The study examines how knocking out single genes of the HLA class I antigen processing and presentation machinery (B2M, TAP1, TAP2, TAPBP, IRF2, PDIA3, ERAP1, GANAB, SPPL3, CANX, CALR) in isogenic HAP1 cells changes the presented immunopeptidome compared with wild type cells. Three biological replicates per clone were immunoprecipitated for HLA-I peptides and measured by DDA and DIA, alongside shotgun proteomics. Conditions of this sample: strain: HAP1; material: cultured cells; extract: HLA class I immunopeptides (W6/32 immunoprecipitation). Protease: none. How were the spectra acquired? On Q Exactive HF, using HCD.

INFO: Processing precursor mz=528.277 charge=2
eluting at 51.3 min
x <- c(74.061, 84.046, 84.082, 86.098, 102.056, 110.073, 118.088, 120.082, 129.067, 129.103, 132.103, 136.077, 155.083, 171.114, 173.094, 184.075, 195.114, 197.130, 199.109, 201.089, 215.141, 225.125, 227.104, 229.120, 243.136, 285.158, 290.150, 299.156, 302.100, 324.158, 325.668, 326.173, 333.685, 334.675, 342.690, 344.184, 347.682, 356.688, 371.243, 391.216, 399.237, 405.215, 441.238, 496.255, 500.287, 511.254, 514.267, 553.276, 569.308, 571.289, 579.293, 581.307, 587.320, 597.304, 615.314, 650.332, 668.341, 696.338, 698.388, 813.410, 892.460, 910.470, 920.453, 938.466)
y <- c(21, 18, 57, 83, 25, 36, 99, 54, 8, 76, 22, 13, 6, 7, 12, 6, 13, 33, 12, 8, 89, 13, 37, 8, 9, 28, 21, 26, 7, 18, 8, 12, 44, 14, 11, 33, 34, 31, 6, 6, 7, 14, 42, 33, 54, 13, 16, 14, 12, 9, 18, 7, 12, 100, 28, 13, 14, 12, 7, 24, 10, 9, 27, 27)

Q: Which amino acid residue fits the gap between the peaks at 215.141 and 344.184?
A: Gap 129.043: glutamate (E), residue mass 129.043.

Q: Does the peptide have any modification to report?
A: No modification to report.

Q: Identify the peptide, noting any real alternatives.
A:
1. TLEPDRPEV 0.95

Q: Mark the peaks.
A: 597.304 = y5-H2O, 118.088 = y1, 215.141 = b2, 86.098 = imm. L/I, 500.287 = y4, 441.238 = b4, 227.104 = internal EP, 347.682 = b6-H2O++, 197.130 = b2-H2O, 344.184 = b3, 356.688 = b6++, 615.314 = y5, 938.466 = b8, 920.453 = b8-H2O, 299.156 = y5-H2O++, 102.056 = imm. E, 74.061 = a1, 84.046 = imm. E-H2O, 405.215 = b7++, 225.125 = internal LE-H2O, 199.109 = internal EP-CO, 326.173 = b3-H2O, 243.136 = internal LE, 910.470 = a8, 229.120 = y2-H2O

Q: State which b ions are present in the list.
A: b2, b3, b4, b6, b7 and b8.

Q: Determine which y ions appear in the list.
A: y1, y4 and y5.

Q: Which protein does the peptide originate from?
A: Tetratricopeptide repeat protein 13 (TTC13, Q8NBP0), residues 210 to 218.

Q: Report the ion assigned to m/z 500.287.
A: m/z 500.287 represents y4, namely the last 4 residues (RPEV), charge 1+.